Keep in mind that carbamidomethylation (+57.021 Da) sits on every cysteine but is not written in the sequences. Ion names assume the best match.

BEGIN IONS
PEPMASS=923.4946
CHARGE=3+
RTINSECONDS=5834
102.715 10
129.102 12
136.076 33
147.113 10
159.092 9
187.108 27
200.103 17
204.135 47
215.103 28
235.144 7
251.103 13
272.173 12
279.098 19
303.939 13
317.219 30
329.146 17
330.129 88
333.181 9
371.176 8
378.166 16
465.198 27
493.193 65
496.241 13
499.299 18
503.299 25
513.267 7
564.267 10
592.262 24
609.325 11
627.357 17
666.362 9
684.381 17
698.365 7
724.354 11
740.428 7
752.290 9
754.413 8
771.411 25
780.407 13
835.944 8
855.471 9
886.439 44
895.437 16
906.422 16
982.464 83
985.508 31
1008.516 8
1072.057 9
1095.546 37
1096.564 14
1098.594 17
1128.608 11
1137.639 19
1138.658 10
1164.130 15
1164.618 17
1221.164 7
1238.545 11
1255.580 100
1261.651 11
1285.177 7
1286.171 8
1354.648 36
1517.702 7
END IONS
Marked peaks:
272.17 → y2+
499.30 → y4+
627.36 → y6+
684.38 → y7+
771.41 → y8+
886.44 → y9+
985.51 → y10+
1098.59 → y11+
1261.65 → y12+
1072.06 → y19++
1128.61 → y20++
1164.13 → y21++
1285.18 → y23++
200.10 → b2+
329.15 → b3+
513.27 → b5+
754.41 → b7+
1137.64 → b10+
835.94 → b14++
496.24 → b5-NH3+
609.33 → b6-NH3+
371.18 → internal-LPC
136.08 → imm. Y
Peptide matches:
1) AQEIALQNRLPCIYLVDSGGANLPR (fairly confident)
Modifications: only the fixed ones | Molecular formula: C120H198N36O37S | Error: +6.5 ppm | Explained intensity: 29% | Bonds covered: 16 of 24 | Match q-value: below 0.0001 | Source protein: Methylcrotonoyl-CoA carboxylase beta chain, mitochondrial (Mccc2, Q3ULD5) | Organism: Mus musculus | Observed mass: 2767.462 Da | Order not fixed by the main ion series: A1-Q2, N8-L10, P11-I13, G20-A21, N22-L23, P24-R25
Apparently also in the isolation window: DVDYVCISDNYWLGK (2+, m/z 923.92): y1+ 147.11, y2+ 204.14, b2+ 215.10, y3+ 317.22, b3+ 330.13, b4+ 493.19, y4+ 503.30, b5+ 592.26, y5+ 666.36, b6+ 752.29, y6+ 780.41, y7+ 895.44, y8+ 982.46, y9+ 1095.55, y10+ 1255.58, y11+ 1354.65, y12+ 1517.70

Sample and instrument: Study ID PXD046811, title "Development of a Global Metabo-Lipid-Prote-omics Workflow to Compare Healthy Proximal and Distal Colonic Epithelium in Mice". The sample was obtained from Mus musculus. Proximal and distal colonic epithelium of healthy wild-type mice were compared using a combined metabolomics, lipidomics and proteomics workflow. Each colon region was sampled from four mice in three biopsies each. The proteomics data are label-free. Experimental condition: genotype: wild type; health: healthy. The peptides result from digestion with trypsin. Note that the data were acquired on Q Exactive HF-X with HCD fragmentation.